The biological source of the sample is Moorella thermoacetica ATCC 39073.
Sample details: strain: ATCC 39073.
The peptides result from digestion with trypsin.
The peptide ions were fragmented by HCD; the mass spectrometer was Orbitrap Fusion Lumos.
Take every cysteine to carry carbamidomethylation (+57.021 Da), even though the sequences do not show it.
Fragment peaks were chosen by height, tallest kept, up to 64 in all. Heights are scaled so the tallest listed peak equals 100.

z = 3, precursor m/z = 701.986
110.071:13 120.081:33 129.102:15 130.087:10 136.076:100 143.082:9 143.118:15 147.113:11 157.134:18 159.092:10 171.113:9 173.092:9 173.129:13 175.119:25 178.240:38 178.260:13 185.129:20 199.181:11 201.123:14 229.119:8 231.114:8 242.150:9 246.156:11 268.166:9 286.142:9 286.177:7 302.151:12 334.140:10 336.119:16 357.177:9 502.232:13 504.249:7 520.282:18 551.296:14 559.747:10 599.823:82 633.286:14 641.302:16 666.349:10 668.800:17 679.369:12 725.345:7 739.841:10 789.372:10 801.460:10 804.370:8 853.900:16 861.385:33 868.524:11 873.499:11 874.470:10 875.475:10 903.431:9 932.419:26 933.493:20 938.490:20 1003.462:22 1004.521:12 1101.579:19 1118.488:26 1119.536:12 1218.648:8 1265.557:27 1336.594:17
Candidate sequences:
  DGYFTALAFDAAGYHEEAR [0.99]
Modified residues: none; Calculated mass: 2102.9334 Da; Intensity explained: 49%; Observed mass: 2102.936 Da; Residues the ladder does not order: D1-Y3, F4-A6, H15-E17
Marked peaks: {"imm(H)": 110.071, "imm(F)": 120.081, "imm(Y)": 136.076, "int AA": 143.082, "int AL-28": 157.134, "int TA": 173.092, "y1": 175.119, "int AL": 185.129, "y2": 246.156, "int TAL-18": 268.166, "int TAL": 286.177, "int AFD": 334.140, "b3": 336.119, "y9(2+)": 502.232, "y10(2+)": 559.747, "y11(2+)": 633.286, "y5": 641.302, "y12(2+)": 668.800, "y13(2+)": 725.345, "y6": 804.370, "y7": 861.385, "y8": 932.419, "y9": 1003.462, "y10": 1118.488, "y11": 1265.557, "y12": 1336.594}